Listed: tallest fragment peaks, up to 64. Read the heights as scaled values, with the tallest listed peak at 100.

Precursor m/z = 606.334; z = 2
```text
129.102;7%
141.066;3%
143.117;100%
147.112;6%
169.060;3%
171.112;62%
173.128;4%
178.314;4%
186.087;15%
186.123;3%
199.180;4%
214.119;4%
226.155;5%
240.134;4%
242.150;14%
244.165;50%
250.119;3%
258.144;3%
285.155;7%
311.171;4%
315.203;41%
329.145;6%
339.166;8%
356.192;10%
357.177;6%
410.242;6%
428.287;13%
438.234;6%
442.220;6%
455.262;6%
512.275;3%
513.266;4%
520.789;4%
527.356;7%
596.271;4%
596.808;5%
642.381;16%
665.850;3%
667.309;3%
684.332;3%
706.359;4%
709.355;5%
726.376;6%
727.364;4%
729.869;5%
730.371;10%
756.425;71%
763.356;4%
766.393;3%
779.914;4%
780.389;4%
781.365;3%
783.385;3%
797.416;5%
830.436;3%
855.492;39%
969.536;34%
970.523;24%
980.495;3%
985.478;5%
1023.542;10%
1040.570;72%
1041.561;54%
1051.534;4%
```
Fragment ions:
147.11  y1
244.17  y2
315.20  y3
428.29  y4
527.36  y5
642.38  y6
756.43  y7
855.49  y8
969.54  y9
1040.57  y10
520.79  y10^2
171.11  b2
242.15  b3
356.19  b4
455.26  b5
684.33  b7
129.10  y1-18
226.16  y2-18
1023.54  y10-17
512.28  y10-17^2
339.17  b4-17
438.23  b5-17
667.31  b7-17
143.12  a2
186.09  internal-AN
186.12  internal-NV-28
214.12  internal-NV
285.16  internal-VAN
329.15  internal-VND
Peptide call: AVANVNDVIAPK at M+1 - 0.45; else AVAN[Deamidated]VNDVIAPK - 0.45
Either deamidation, or the instrument picked a heavier isotope.

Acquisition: Species listed for the study: Yarrowia lipolytica and Rhodotorula toruloides. Conditions of this sample: strain: IFO0880; material: cells; method: label-free data-dependent acquisition, Orbitrap Fusion Lumos. Proteolytic enzyme: trypsin. Fragmentation = HCD.